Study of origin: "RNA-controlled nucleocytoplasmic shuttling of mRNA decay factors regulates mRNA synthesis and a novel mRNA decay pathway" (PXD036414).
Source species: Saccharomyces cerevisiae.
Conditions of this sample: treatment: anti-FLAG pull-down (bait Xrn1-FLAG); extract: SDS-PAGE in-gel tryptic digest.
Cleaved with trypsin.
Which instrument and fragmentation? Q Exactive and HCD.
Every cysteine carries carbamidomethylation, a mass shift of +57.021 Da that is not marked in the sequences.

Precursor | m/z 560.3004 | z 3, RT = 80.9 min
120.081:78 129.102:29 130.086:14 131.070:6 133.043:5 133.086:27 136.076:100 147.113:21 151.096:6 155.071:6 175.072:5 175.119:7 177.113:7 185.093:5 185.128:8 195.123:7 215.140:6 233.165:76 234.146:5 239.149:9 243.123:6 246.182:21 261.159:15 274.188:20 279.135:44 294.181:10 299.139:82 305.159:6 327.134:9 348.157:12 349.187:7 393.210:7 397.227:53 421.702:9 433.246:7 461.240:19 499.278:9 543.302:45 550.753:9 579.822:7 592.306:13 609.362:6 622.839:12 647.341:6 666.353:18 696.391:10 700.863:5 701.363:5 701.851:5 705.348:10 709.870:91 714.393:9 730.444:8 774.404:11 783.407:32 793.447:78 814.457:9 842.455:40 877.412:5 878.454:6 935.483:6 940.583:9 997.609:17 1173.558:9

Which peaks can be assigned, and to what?
120.081 = Imm-F; 129.102 = y1-H2O; 130.086 = y1-NH3; 133.043 = Imm-C(cam); 147.113 = y1; 233.165 = a2; 246.182 = y2; 261.159 = b2; 622.839 = y11^2; 666.353 = y12^2; 700.863 = y13-H2O^2; 701.363 = y13-NH3^2; 709.870 = y13^2; 730.444 = y6; 774.404 = y14-H2O^2; 783.407 = y14^2; 940.583 = y8; 997.609 = y9

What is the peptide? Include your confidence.
LFSSSCGPINKLEVK - 0.99

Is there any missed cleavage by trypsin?
The peptide has 1, after K11.

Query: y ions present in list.
y1, y2, y6, y8, y9, y11, y12, y13 and y14.

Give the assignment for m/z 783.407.
The peak at m/z 783.407 is assigned to y14^2, which represents the last 14 residues (FSSSCGPINKLEVK), charge 2+.